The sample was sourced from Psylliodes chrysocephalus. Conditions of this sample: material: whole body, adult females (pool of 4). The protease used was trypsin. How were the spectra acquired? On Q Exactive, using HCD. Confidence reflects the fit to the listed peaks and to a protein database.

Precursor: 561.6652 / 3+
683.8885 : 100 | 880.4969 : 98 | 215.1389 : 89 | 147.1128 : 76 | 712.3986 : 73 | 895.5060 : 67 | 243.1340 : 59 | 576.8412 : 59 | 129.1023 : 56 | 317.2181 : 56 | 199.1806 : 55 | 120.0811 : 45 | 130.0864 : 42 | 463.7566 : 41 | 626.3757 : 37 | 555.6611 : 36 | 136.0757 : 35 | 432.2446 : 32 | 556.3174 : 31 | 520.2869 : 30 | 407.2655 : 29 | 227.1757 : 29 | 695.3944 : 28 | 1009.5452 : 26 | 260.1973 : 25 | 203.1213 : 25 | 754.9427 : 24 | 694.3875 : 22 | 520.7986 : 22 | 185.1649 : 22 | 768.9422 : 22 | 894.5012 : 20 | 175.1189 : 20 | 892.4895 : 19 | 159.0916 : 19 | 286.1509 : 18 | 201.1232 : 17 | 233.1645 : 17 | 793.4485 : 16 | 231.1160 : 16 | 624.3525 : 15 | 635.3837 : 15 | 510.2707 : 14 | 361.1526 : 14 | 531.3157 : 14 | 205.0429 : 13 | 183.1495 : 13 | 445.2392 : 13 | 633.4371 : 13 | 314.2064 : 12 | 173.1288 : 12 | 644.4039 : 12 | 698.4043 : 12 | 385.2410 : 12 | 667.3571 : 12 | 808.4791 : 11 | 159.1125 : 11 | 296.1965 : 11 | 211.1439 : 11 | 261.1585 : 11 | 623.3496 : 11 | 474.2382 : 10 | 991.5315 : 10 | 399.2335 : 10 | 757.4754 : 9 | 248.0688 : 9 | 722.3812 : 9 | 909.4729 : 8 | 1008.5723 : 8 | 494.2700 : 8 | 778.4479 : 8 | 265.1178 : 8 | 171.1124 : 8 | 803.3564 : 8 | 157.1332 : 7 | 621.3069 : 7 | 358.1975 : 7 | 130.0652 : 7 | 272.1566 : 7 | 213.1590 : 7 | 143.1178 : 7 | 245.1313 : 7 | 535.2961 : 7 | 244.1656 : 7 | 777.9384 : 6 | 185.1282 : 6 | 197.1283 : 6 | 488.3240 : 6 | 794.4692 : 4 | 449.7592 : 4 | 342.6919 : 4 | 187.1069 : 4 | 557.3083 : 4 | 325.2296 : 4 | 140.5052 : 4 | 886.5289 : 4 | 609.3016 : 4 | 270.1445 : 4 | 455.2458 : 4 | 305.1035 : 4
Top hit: RREEILELLVN[Deamidated]GLK (confidence 0.99)
Modified residues: deamidation on N11; Formula: C74H131N21O23; Error: +0.7 ppm; Explained intensity: 38%; Backbone bonds with an ion: 10 of 13; Protein: glutamine--fructose-6-phosphate transaminase (isomerizing) (PSYICH_LOCUS6960, A0A9P0CR96); Protein positions: 13-26; Protein's organism: Psylliodes chrysocephalus; Precursor neutral mass: 1681.974 Da; Order taken from the database: R1-E4
Labelled peaks: 147.1128 (y(1)), 260.1973 (y(2)), 317.2181 (y(3)), 159.1125 (y(3)++), 432.2446 (y(4)), 531.3157 (y(5)), 644.4039 (y(6)), 757.4754 (y(7)), 886.5289 (y(8)), 286.1509 (b(4)++), 342.6919 (b(5)++), 399.2335 (b(6)++), 463.7566 (b(7)++), 576.8412 (b(9)++), 626.3757 (b(10)++), 683.8885 (b(11)++), 712.3986 (b(12)++), 768.9422 (b(13)++), 129.1023 (y(1)-H2O), 130.0864 (y(1)-NH3), 754.9427 (y(13)-H2O++), 667.3571 (b(5)-NH3), 909.4729 (b(7)-NH3), 455.2458 (b(7)-NH3++), 555.6611 (prec-H2O+++)